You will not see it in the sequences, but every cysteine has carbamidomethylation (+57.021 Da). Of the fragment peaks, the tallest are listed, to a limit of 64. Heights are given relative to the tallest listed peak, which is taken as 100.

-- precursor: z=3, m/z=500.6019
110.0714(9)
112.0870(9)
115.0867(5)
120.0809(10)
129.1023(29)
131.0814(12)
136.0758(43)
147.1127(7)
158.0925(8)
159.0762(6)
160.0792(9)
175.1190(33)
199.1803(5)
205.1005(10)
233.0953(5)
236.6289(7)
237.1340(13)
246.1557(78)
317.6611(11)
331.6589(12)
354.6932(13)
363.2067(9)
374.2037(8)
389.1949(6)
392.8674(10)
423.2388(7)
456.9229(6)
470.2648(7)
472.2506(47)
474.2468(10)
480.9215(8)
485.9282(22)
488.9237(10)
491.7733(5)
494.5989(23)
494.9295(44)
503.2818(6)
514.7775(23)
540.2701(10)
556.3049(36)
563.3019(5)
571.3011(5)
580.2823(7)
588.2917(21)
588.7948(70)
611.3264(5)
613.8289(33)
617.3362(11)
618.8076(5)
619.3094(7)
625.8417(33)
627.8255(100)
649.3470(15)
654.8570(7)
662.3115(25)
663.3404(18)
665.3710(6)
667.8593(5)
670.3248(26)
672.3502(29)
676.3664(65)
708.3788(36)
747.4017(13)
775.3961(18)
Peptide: MTRLCLPRPEAR - very strong, 99%
Formula: C62H110N22O17S2
Monoisotopic mass: 1498.7861 Da
Error: -1.5 ppm
Intensity explained: 59%
Bonds covered: 9 of 11
Neutral mass: 1498.784 Da
Marked peaks: 175.1190 -> y1 +R, 246.1557 -> y2 +A, 472.2506 -> y4 +PE, 236.6289 -> y4^2, 363.2067 -> y6^2 +PR, 556.3049 -> y9^2 +LCL, 423.2388 -> y10^3 +R, 456.9229 -> y11^3 +T, 233.0953 -> b2 +MT, 389.1949 -> b3 +R, 662.3115 -> b5 +LC, 331.6589 -> b5^2, 775.3961 -> b6 +L, 514.7775 -> b8^2 +PR, 563.3019 -> b9^2 +P, 627.8255 -> b10^2 +E, 663.3404 -> b11^2 +A, 158.0925 -> y1-17, 611.3264 -> y5-17, 708.3788 -> y6-17, 354.6932 -> y6-17^2, 625.8417 -> y10-17^2, 676.3664 -> y11-17^2, 619.3094 -> b10-17^2, 205.1005 -> a2, 747.4017 -> a6, 494.5989 -> p-18^3, 494.9295 -> p-17^3, 112.0870 -> immonium R-17

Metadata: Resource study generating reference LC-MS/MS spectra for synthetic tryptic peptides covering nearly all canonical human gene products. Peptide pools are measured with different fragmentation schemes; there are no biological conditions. Sample details: run type: standard. Dissociation method: HCD. Source: synthetic peptides.